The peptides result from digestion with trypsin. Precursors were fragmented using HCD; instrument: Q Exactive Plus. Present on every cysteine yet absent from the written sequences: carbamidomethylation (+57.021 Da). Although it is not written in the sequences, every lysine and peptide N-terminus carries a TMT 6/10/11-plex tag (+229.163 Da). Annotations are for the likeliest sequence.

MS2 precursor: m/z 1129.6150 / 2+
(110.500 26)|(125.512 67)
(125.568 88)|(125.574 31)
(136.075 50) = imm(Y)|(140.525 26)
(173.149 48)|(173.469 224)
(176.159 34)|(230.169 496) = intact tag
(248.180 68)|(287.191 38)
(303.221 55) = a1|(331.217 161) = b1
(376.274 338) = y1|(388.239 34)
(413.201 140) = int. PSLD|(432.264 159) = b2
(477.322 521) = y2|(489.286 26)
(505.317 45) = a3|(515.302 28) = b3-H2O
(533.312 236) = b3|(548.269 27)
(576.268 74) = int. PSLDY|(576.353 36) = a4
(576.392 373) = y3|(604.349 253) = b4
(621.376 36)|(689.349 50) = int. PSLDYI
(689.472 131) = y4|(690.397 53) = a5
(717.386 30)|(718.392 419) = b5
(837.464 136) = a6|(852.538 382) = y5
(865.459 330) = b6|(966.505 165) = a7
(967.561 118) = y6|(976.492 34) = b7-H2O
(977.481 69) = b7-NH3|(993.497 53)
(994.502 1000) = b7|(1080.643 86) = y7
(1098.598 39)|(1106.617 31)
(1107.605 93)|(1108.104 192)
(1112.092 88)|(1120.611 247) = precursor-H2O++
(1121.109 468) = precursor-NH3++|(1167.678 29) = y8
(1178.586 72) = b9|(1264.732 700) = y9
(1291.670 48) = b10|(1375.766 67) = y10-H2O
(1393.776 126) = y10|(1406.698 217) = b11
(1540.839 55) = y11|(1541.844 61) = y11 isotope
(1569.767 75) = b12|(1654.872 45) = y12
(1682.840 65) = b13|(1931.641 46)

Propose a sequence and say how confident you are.
* TTTANFEPSLDYIVTK (confidence 0.99)

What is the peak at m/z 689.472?
m/z 689.472 is y4: the last 4 residues (IVTK), charge 1+.

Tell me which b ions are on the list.
b1, b2, b3, b4, b5, b6, b7, b9, b10, b11, b12 and b13.